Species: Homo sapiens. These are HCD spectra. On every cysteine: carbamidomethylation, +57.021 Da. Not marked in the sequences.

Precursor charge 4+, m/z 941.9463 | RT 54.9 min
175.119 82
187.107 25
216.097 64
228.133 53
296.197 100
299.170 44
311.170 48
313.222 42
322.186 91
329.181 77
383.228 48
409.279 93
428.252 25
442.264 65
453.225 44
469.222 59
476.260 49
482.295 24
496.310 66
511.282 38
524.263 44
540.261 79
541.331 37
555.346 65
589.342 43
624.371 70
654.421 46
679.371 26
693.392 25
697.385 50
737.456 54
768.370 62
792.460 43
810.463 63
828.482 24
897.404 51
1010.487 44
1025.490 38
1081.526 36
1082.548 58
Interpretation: GAISQANINLIGSHCGVSTGEDGVSQMALEDLAM[Oxidation]FR
Match confidence: 90%
Modifications: oxidation on M34
Molecular formula: C156H254N46O56S3
Theoretical neutral mass: 3763.7604 Da
Intensity explained: 38%
From protein: Transketolase-like protein 2 (TKTL2, Q9H0I9)
Residues: 407-442
Organism: Homo sapiens
What each peak is: {"175.119": "y1", "322.186": "y2", "469.222": "y3", "540.261": "y4", "768.370": "y6", "897.404": "y7", "1010.487": "y8", "1081.526": "y9", "329.181": "b4", "476.260": "y4-64", "589.342": "y5-64", "311.170": "b4-18", "1025.490": "b21-17^2", "299.170": "internal ANI"}